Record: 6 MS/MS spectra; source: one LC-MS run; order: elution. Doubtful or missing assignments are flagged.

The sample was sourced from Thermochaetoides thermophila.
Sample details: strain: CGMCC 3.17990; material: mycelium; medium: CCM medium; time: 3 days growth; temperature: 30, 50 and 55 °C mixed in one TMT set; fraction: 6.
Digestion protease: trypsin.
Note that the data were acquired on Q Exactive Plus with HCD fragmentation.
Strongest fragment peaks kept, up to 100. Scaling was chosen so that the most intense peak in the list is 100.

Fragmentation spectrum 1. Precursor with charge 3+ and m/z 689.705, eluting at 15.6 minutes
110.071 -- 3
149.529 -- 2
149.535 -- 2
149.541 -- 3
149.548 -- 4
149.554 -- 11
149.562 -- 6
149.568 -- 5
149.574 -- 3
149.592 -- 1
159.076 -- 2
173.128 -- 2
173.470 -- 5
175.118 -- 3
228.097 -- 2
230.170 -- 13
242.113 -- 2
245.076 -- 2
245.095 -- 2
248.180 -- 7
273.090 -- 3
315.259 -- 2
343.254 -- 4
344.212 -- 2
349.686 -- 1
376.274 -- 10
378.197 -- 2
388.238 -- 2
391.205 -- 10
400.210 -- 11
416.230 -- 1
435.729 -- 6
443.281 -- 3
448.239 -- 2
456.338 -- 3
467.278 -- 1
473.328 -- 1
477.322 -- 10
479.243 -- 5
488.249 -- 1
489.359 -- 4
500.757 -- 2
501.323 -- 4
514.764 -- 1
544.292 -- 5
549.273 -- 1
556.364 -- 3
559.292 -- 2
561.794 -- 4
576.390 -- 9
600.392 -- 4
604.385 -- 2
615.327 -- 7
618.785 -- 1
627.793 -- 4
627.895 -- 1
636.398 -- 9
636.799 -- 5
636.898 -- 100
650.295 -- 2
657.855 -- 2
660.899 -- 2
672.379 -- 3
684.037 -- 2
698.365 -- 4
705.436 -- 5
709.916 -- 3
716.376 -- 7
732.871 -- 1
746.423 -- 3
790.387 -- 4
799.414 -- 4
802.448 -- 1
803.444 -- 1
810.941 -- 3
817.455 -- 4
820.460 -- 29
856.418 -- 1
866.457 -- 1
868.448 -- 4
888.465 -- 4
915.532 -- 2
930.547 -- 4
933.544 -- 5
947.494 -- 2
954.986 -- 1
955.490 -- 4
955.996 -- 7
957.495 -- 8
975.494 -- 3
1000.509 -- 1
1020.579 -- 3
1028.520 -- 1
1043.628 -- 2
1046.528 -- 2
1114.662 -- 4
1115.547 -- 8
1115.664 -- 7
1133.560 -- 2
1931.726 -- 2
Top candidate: [TMT6plex]-ADGAATTASASIN[Deamidated]EVTK[TMT6plex] via the M+1 peak (highly likely, 90%)
Measured neutral mass: 2066.093 Da (M+1 peak)
Annotated peaks:
  230.170 intact tag
  344.212 y4-H2O^2+
  376.274 y1
  388.238 a2
  416.230 b2
  467.278 y6^2+
  477.322 y2
  544.292 b4
  576.390 y3
  615.327 b5
  698.365 b6-H2O
  705.436 y4
  716.376 b6
  799.414 b7-H2O
  802.448 y5-H2O
  803.444 y5-H2O isotope
  820.460 y5
  888.465 b8
  915.532 y6-H2O
  933.544 y6
  947.494 a9
  975.494 b9
  1020.579 y7
  1028.520 b10-H2O
  1046.528 b10
  1115.547 b11-H2O
  1133.560 b11

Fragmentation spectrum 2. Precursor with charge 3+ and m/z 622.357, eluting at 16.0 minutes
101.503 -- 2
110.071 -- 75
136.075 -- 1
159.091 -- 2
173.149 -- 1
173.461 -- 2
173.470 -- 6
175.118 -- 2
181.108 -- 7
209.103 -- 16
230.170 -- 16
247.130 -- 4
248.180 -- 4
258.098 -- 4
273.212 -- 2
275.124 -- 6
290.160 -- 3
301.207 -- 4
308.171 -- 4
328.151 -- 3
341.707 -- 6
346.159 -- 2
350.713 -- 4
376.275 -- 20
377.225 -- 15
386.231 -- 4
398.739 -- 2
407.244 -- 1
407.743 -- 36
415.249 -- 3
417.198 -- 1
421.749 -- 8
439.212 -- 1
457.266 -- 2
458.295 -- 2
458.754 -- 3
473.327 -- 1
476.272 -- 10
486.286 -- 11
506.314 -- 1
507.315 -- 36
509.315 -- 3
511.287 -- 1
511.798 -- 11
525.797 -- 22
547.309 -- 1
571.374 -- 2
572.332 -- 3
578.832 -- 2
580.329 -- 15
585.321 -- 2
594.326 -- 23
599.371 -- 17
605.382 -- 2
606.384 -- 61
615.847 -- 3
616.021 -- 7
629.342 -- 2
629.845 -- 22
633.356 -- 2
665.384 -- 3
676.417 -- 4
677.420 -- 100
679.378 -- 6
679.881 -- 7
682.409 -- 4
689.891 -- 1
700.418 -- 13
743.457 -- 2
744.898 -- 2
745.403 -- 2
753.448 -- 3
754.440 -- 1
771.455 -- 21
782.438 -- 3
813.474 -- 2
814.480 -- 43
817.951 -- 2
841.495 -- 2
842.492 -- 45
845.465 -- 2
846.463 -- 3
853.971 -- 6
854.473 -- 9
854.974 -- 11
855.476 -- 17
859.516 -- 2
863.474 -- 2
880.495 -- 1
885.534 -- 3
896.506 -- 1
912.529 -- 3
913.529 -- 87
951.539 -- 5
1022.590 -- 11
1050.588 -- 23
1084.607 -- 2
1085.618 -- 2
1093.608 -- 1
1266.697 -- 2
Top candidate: [TMT6plex]-ANAITAAAHHAVMK[TMT6plex] via the M+1 peak (almost certain, 99%)
Measured neutral mass: 1864.049 Da (M+1 peak)
Annotated peaks:
  110.071 imm(H)
  181.108 internal AH-CO
  209.103 internal AH
  230.170 intact tag
  247.130 internal HH-CO
  273.212 a1
  275.124 internal HH
  301.207 b1
  308.171 internal HAV
  346.159 internal AHH
  376.275 y1
  407.743 y5^2+
  415.249 b2
  417.198 internal AAHH
  439.212 internal HAVM
  458.295 a3
  476.272 y6^2+
  486.286 b3
  507.315 y2
  525.797 b9^2+
  547.309 y8^2+
  571.374 a4
  585.321 b10-H2O^2+
  594.326 b10^2+
  599.371 b4
  606.384 y3
  616.021 p-H2O^3+
  629.845 b11^2+
  633.356 y10^2+
  677.420 y4
  679.378 b12^2+
  679.881 b12^2+ isotope
  682.409 b5-H2O
  689.891 y11^2+
  700.418 b5
  743.457 a6
  744.898 b13^2+
  745.403 b13^2+ isotope
  753.448 b6-H2O
  771.455 b6
  782.438 y13^2+
  814.480 y5
  842.492 b7
  885.534 a8
  896.506 b8-NH3
  913.529 b8
  951.539 y6
  1022.590 a9
  1050.588 b9
  1093.608 y8

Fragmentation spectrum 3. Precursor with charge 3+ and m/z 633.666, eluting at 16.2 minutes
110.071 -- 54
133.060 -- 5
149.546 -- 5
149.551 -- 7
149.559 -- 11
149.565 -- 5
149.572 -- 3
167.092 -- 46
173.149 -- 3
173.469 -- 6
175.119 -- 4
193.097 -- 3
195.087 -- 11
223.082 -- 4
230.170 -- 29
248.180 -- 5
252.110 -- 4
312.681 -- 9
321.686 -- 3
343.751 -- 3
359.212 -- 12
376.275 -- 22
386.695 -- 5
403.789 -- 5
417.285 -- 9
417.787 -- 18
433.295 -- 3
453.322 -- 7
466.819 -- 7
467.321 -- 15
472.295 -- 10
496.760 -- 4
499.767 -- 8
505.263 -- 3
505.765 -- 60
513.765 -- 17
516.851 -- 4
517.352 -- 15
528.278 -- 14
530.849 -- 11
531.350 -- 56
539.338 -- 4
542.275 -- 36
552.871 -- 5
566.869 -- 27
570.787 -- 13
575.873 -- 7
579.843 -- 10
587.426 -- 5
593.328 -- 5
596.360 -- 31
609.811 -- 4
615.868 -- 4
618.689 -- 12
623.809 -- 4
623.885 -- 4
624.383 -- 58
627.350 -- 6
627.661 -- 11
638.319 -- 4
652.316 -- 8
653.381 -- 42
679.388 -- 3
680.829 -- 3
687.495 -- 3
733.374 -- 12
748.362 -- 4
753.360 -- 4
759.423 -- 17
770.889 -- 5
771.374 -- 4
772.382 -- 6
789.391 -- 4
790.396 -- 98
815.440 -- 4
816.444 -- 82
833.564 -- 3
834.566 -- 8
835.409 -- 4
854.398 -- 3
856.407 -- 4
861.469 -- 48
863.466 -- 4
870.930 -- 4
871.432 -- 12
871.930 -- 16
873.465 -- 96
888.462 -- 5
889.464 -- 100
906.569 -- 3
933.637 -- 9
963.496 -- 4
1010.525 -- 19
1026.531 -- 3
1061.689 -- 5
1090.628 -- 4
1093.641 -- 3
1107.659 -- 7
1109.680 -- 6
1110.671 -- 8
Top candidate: [TMT6plex]-ELC[Carbamidomethyl]TGVH[Carbamidomethyl]GYGYK[TMT6plex] (about even, 50%)
Measured neutral mass: 1897.976 Da
Annotated peaks:
  110.071 imm(H)
  230.170 intact tag
  252.110 internal H[Carbamidomethyl]G
  359.212 b1
  376.275 y1
  472.295 b2
  505.765 y6^2+
  539.338 y2
  542.275 b7^2+
  570.787 b8^2+
  596.360 y3
  627.661 p-H2O^3+
  652.316 b9^2+
  680.829 b10^2+
  733.374 b4
  753.360 b11-H2O^2+
  759.423 y4
  770.889 y11^2+
  772.382 b5-H2O
  790.396 b5
  816.444 y5
  861.469 a6
  889.464 b6
  1010.525 y6

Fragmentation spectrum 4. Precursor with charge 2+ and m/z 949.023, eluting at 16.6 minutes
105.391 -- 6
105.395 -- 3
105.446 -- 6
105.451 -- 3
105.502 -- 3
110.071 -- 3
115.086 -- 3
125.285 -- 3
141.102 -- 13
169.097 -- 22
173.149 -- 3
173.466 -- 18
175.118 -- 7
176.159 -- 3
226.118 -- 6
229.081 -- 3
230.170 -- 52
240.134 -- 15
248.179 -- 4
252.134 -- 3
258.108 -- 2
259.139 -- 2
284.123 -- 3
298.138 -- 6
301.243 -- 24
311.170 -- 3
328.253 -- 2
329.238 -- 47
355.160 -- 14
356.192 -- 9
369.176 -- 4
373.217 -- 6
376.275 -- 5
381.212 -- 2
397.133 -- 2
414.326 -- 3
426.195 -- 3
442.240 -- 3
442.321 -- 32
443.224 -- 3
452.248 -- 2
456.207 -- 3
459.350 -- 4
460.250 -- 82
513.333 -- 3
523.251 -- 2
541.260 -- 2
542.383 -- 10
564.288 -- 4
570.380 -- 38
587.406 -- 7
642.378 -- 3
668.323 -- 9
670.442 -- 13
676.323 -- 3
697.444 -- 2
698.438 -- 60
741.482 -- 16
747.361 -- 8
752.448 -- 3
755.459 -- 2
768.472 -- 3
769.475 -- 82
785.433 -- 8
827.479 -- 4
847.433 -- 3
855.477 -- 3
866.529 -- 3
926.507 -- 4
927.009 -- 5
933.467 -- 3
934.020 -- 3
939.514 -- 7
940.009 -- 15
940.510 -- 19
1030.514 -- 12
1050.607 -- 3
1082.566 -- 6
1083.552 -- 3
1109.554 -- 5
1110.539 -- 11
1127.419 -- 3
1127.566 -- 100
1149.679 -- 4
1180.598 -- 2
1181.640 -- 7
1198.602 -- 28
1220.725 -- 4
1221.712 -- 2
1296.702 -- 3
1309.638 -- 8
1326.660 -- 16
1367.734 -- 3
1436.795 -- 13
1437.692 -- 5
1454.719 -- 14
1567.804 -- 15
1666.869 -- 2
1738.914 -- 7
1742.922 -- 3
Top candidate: [TMT6plex]-VLQQAPPSVATDSPTR via the M+1 peak (almost certain, 99%)
Measured neutral mass: 1896.031 Da (M+1 peak)
Annotated peaks:
  141.102 internal AP-CO
  169.097 internal AP
  175.118 y1
  230.170 intact tag
  259.139 y2-NH3
  301.243 a1
  329.238 b1
  356.192 y3-NH3
  373.217 y3
  381.212 internal PPSV
  414.326 a2
  442.240 y4-H2O
  442.321 b2
  443.224 y4-NH3
  452.248 internal PPSVA
  460.250 y4
  542.383 a3
  564.288 y11^2+
  570.380 b3
  670.442 a4
  676.323 y6
  698.438 b4
  741.482 a5
  747.361 y7
  752.448 b5-NH3
  769.475 b5
  866.529 b6
  933.467 y9
  939.514 p-H2O^2+
  940.009 p-NH3^2+
  940.510 p-NH3^2+ isotope
  1030.514 y10
  1050.607 b8
  1109.554 y11-H2O
  1110.539 y11-NH3
  1127.566 y11
  1149.679 b9
  1180.598 y12-H2O
  1198.602 y12
  1220.725 b10
  1309.638 y13-NH3
  1326.660 y13
  1436.795 b12
  1437.692 y14-NH3
  1454.719 y14
  1567.804 y15

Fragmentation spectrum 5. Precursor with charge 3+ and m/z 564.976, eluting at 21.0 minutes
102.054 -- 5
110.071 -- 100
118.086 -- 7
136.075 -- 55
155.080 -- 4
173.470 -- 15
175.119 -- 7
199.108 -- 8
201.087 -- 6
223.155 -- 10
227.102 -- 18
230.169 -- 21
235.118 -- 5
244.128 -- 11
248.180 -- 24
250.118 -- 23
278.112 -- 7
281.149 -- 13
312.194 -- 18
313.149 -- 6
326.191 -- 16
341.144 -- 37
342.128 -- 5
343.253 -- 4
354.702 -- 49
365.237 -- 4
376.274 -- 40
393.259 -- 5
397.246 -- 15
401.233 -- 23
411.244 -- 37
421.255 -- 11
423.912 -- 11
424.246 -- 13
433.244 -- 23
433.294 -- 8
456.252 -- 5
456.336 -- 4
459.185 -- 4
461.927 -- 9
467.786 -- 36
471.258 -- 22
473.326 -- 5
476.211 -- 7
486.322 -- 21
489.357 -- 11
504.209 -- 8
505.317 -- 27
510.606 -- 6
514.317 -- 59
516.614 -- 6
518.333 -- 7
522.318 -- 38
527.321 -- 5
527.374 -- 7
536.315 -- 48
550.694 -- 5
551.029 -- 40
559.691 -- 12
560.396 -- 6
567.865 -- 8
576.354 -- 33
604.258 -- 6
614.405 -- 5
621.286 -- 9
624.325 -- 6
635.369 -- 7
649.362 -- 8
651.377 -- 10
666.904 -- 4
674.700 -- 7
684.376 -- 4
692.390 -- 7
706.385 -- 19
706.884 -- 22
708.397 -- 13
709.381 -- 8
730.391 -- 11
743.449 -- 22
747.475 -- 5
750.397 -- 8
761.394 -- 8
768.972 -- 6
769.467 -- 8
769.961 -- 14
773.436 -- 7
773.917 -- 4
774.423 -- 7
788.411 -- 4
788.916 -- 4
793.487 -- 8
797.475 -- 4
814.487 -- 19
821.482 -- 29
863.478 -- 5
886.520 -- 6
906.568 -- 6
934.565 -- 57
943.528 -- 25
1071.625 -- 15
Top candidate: [TMT6plex]-GNLHGILHPENYV via the M+1 peak (almost certain, 99%)
Measured neutral mass: 1691.906 Da (M+1 peak)
Annotated peaks:
  102.054 imm(E)
  110.071 imm(H)
  118.086 y1
  136.075 imm(Y)
  199.108 internal PE-CO
  227.102 internal PE
  230.169 intact tag
  235.118 internal HP
  250.118 internal NY-CO
  278.112 internal NY
  281.149 y2
  326.191 b4^2+
  341.144 internal PEN
  354.702 b5^2+
  401.233 b2
  411.244 b6^2+
  421.255 internal LHGI
  467.786 b7^2+
  486.322 a3
  504.209 internal PENY
  514.317 b3
  536.315 b8^2+
  604.258 y5-NH3
  621.286 y5
  649.362 b10^2+
  651.377 b4
  706.385 b11^2+
  706.884 b11^2+ isotope
  708.397 b5
  793.487 a6
  821.482 b6
  906.568 a7
  934.565 b7
  1071.625 b8

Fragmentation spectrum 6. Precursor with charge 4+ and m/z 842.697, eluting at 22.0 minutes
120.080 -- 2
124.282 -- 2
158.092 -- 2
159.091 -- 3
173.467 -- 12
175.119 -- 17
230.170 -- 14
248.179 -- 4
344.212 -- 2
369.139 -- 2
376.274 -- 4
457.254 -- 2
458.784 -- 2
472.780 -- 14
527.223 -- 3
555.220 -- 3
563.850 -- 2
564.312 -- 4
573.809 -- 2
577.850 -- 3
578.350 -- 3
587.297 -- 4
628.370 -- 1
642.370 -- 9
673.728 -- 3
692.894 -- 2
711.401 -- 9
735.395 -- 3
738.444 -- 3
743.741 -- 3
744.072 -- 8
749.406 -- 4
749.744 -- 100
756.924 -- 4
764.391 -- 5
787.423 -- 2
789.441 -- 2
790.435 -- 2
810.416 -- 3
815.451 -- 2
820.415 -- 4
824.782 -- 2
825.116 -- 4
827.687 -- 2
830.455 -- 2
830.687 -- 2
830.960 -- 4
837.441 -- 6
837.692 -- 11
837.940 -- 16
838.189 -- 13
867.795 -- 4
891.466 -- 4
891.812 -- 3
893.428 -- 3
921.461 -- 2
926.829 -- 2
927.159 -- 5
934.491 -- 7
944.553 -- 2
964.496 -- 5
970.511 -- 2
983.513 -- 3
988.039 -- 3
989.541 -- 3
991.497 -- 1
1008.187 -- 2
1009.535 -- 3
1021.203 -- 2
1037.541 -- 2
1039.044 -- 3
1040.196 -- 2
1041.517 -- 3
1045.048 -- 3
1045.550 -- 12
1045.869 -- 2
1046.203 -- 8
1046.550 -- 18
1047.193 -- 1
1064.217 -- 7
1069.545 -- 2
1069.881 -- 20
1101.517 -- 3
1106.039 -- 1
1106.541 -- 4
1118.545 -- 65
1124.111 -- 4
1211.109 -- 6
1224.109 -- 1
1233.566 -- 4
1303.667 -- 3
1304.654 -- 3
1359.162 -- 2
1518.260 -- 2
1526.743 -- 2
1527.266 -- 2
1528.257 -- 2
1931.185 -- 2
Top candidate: [TMT6plex]-NNEK[TMT6plex]PIETQFK[TMT6plex]DDPQEAEFLER via the M+3 peak (almost certain, 99%)
Measured neutral mass: 3366.759 Da (M+3 peak)
Annotated peaks:
  120.080 imm(F)
  158.092 y1-NH3
  175.119 y1
  230.170 intact tag
  344.212 b1
  472.780 b4^2+
  564.312 y4
  577.850 b6^2+
  578.350 b6^2+ isotope
  587.297 b3
  642.370 b7^2+
  692.894 b8^2+
  711.401 b12^3+
  749.744 b13^3+
  756.924 b9^2+
  764.391 y6
  824.782 b15^3+
  825.116 b15^3+ isotope
  830.455 b10^2+
  830.960 b10^2+ isotope
  837.441 p-H2O^4+
  837.692 p-NH3^4+
  837.940 p-NH3^4+ isotope
  838.189 p-NH3^4+ 2nd isotope
  867.795 b16^3+
  891.466 b17^3+
  893.428 y7
  926.829 y19^3+
  927.159 y19^3+ isotope
  934.491 b18^3+
  944.553 b4
  983.513 b19^3+
  1021.203 b20^3+
  1041.517 y15^2+
  1064.217 b21^3+
  1101.517 y9-NH3
  1106.039 y16^2+
  1106.541 y16^2+ isotope
  1118.545 y9
  1124.111 b13^2+
  1211.109 y18^2+
  1233.566 y10